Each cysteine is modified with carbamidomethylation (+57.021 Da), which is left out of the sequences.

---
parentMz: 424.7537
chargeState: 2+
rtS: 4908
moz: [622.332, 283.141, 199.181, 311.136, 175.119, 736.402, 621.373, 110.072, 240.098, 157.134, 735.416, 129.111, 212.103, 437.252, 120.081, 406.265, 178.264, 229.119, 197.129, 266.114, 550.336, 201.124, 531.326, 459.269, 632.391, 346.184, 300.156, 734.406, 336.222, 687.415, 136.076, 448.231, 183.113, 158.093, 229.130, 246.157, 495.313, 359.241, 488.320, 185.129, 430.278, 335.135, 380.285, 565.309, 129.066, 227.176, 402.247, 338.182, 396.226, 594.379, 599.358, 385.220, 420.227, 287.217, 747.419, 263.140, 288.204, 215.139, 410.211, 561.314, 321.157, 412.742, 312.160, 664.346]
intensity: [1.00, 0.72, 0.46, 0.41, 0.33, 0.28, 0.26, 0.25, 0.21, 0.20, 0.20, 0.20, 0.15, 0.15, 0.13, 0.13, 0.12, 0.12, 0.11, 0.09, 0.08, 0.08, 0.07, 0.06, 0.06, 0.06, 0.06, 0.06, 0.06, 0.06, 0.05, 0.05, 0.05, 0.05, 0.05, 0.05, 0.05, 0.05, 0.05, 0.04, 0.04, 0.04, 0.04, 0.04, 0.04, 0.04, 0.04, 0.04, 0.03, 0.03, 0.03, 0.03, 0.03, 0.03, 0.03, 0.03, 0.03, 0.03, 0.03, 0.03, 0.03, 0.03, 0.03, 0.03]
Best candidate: LIGYNLR
Match confidence: near certain, 99%
Next best: -
Modifications: none; Error: +1.5 ppm; Matched intensity: 31%; Backbone bonds with an ion: 6 of 6; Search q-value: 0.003; Protein: Alpha-galactoside ABC transporter, substrate-binding protein (agpA, Q2K083); Taxon: Rhizobium etli; Precursor neutral mass: 847.493 Da
Explained peaks:
| m/z | ion |
|---|---|
| 175.119 | y1 |
| 288.204 | y2 |
| 402.247 | y3 |
| 565.309 | y4 |
| 622.332 | y5 |
| 735.416 | y6 |
| 227.176 | b2 |
| 158.093 | y1-NH3 |
| 385.220 | y3-NH3 |
| 199.181 | a2 |
| 335.135 | GYN internal |
| 136.076 | imm Y |

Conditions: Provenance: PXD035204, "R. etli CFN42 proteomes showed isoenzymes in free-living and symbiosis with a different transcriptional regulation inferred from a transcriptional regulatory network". Biological source: Rhizobium etli CFN 42. The sample: strain: CFN42; material: free-living cells; setting: free-living culture; time: 6 h growth; medium: minimal medium with ammonium chloride and succinate. The protease here was trypsin. For these measurements the instrument was LTQ and fragmentation was done by HCD.